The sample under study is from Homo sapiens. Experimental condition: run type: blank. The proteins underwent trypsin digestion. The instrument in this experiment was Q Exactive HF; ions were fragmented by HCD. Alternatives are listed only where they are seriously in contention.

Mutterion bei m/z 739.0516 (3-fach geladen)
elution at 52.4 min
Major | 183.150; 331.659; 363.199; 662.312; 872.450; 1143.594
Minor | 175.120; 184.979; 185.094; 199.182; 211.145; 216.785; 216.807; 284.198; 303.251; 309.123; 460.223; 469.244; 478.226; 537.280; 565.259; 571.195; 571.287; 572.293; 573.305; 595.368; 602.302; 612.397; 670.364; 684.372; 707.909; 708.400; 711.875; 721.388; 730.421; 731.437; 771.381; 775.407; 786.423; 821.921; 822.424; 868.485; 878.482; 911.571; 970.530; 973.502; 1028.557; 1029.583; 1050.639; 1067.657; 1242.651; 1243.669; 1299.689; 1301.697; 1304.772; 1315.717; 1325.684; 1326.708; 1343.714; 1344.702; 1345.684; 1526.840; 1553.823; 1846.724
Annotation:
y1	175.12
y3	363.20
y4	478.23
y5	565.26
y6	662.31
y6^2	331.66
y7	775.41
y8	872.45
y9	973.50
y15^2	821.92
y16^2	878.48
y17^2	970.53
b4	460.22
b5	573.31
b7	786.42
b9	1028.56
b10	1143.59
b10^2	572.29
b11	1242.65
b12	1343.71
b14	1553.82
b12-18	1325.68
b13-18^2	711.88
internal-PI-28	183.15
internal-PS	185.09
internal-PI	211.15
y15^2 iso1	822.42
Best match: SGMK(+56.03)IGRIEDVTPIPSDSTR 90%
Elemental formula: C93H159N27O33S | Calculated mass: 2214.1314 Da | Mass error: +0.7 ppm | Explained intensity: 68% | Cleavages seen: 14 of 19 | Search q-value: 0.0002 | Order not shown by the fragments: S1-M3, G6-R7, I8-E9, S18-T19